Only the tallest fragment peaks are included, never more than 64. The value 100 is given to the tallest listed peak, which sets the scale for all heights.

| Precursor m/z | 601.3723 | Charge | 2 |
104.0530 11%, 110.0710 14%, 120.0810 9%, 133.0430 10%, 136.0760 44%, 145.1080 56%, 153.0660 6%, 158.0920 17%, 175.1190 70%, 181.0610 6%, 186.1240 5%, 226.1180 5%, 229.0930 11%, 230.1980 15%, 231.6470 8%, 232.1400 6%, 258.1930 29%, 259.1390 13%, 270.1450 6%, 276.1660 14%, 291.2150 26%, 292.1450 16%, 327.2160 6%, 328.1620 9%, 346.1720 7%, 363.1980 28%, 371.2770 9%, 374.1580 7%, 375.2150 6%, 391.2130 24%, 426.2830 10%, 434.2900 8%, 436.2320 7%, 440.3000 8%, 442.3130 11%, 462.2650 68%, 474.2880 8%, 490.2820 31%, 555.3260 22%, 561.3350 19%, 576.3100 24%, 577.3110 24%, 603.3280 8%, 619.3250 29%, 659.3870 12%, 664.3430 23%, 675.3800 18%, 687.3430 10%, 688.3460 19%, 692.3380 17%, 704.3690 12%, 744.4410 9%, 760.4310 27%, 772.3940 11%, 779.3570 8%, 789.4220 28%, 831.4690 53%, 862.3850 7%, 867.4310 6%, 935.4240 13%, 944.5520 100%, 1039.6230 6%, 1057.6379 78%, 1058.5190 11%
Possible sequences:
#1 (itraq4)-ILATSNVALR (very high)
PTMs: an iTRAQ 4-plex tag on the N-terminus
Elemental formula: C50[13C]3H96N15[15N]O15
Precursor mass error: -1.0 ppm
Backbone bonds with an ion: 6 of 9
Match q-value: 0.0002
Protein: Dynein axonemal intermediate chain 7 (Dnai7, Q6TDU8)
Location: 247-256
Species: Mus musculus
Order not fixed by the main ion series: S5-N6, V7-L9
Peak labels: y1+ (175.1190), y6+ (659.3870), y7+ (760.4310), y8+ (831.4690), y9+ (944.5520), b1+ (258.1930), b2+ (371.2770), b3+ (442.3130), b6+ (744.4410), y1-NH3+ (158.0920), y4-H2O+ (440.3000), y5-NH3+ (555.3260), a1+ (230.1980), cleaved tag (145.1080)

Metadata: Species sampled: Mus musculus. Conditions of this sample: material: sperm; itraq mix: Cmtm4 knockout and wild type. Digest: trypsin. Instrument for these spectra: Q Exactive.